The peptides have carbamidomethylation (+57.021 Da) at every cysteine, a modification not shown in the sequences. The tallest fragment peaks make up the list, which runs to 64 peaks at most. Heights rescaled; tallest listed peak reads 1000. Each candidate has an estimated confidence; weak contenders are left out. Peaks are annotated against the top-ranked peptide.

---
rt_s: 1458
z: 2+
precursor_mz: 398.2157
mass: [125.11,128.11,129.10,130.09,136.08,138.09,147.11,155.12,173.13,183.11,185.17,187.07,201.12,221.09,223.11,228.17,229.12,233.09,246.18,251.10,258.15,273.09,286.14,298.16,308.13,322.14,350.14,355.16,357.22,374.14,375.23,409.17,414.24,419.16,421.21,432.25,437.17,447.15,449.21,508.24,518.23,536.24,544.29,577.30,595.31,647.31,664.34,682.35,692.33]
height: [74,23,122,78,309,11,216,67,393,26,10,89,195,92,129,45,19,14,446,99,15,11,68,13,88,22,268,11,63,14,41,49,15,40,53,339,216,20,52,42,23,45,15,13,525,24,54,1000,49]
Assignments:
  147.11 y1
  246.18 y2
  375.23 y3
  432.25 y4
  595.31 y5
  298.16 y5^2
  682.35 y6
  201.12 b2
  421.21 b4
  129.10 y1-H2O
  130.09 y1-NH3
  228.17 y2-H2O
  357.22 y3-H2O
  414.24 y4-H2O
  577.30 y5-H2O
  664.34 y6-H2O
  183.11 b2-H2O
  173.13 a2
  187.07 int GE
  221.09 int YG
  223.11 int SY-CO
  229.12 int EV
  233.09 int SY-H2O
  251.10 int SY
  286.14 int GEV
  308.13 int SYG
  350.14 int YGE
  437.17 int SYGE
  449.21 int YGEV
  136.08 Y immonium
Proposed sequence: LSYGEVK
Reliability: 0.99
Runners-up: none in contention
Monoisotopic mass: 794.4174 Da | Error: -0.7 ppm | Matched intensity: 90% | Protein match: Single-stranded DNA-binding protein, mitochondrial (LOC113508427, A0A7E5X262) | Location: 113-119 | Species: Trichoplusia ni | Residues whose order the peaks leave open: none

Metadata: Biological source: Trichoplusia ni. The sample: strain: High Five cells; material: purified recombinant human UBR4/KCMF1/CALM1 complex with copurified insect proteins; extract: HisTrap affinity and size-exclusion purification. Proteins were cut into peptides with trypsin. Acquisition: HCD on Orbitrap Exploris 480.